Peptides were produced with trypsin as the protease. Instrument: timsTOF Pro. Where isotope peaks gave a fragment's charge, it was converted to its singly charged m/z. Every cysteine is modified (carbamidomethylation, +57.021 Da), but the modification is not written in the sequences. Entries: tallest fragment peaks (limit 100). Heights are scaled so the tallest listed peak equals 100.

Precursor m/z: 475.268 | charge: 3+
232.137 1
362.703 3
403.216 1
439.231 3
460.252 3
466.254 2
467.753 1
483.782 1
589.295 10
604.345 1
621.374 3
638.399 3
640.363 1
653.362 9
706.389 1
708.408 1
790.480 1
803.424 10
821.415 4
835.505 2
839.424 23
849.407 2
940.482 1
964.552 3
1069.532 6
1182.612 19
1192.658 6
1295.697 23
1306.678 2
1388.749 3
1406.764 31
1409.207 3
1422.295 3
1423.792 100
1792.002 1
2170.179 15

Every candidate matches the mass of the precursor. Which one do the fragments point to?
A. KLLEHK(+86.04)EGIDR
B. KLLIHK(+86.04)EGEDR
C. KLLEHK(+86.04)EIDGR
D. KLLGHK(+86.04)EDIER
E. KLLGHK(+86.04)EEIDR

C, that is, KLLEHK(+86.04)EIDGR.

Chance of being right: 0.90
Assignments: 232.137 [y2], 460.252 [y4], 589.295 [y5], 604.345 [b5-NH3], 621.374 [b5], 803.424 [y6], 835.505 [b6], 940.482 [y7], 964.552 [b7], 1069.532 [y8], 1182.612 [y9], 1192.658 [b9], 1295.697 [y10], 1423.792 [prec]